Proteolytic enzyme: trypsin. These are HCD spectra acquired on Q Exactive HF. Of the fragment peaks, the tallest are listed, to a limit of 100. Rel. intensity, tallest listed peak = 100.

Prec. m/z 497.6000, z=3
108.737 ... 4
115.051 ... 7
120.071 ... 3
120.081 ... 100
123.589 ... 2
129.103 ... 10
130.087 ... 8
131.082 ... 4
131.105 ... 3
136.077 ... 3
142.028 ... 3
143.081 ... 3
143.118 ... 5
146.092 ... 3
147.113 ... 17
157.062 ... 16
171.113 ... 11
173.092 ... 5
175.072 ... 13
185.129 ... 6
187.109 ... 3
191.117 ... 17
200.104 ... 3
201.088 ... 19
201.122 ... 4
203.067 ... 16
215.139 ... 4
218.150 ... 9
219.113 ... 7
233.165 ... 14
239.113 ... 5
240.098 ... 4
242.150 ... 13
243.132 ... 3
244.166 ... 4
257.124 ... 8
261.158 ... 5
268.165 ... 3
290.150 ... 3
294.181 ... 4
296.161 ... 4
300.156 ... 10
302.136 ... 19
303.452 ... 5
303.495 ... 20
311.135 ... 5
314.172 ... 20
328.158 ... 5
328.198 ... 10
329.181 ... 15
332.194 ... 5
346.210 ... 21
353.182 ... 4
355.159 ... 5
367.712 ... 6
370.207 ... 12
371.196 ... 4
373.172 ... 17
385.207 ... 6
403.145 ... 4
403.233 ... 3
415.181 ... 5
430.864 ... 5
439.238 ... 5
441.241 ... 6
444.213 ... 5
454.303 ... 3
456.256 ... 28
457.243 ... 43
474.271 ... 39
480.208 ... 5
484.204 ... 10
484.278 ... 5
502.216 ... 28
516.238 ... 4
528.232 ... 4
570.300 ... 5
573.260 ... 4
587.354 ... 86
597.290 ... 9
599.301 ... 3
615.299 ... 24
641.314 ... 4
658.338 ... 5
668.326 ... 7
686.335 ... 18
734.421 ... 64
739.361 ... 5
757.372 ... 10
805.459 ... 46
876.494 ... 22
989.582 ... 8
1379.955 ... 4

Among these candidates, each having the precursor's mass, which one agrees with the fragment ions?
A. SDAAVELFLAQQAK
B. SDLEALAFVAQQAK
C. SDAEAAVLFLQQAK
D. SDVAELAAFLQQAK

Option D. Matched b and y ions by option: 10 for A, 6 for B, 11 for C and 19 for D.

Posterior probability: 0.99
Identified fragments: immonium F at 120.08 | y1-H2O at 129.10 | y1-NH3 at 130.09 | AA internal at 143.08 | VA-CO internal at 143.12 | y1 at 147.11 | VA internal at 171.11 | AE-CO internal at 173.09 | a2 at 175.07 | LA internal at 185.13 | AF-CO internal at 191.12 | QA internal at 200.10 | AE internal at 201.09 | y2-NH3 at 201.12 | b2 at 203.07 | EL-CO internal at 215.14 | y2 at 218.15 | AF internal at 219.11 | FL-CO internal at 233.17 | LQ internal at 242.15 | EL internal at 243.13 | QQ internal at 257.12 | FL internal at 261.16 | AAF internal at 290.15 | y5++ at 294.18 | AEL-H2O internal at 296.16 | VAE internal at 300.16 | b3 at 302.14 | AEL internal at 314.17 | y3-H2O at 328.20 | y3-NH3 at 329.18 | y3 at 346.21 | b4-H2O at 355.16 | y6++ at 367.71 | LQQ internal at 370.21 | b4 at 373.17 | AELA internal at 385.21 | y7++ at 403.23 | DVAE internal at 415.18 | y4-H2O at 456.26 | y4-NH3 at 457.24 | y4 at 474.27 | b5-H2O at 484.20 | b5 at 502.22 | y5 at 587.35 | b6-H2O at 597.29 | b6 at 615.30 | a7 at 658.34 | b7-H2O at 668.33 | b7 at 686.34 | y6 at 734.42 | b8-H2O at 739.36 | b8 at 757.37 | y7 at 805.46 | y8 at 876.49 | y9 at 989.58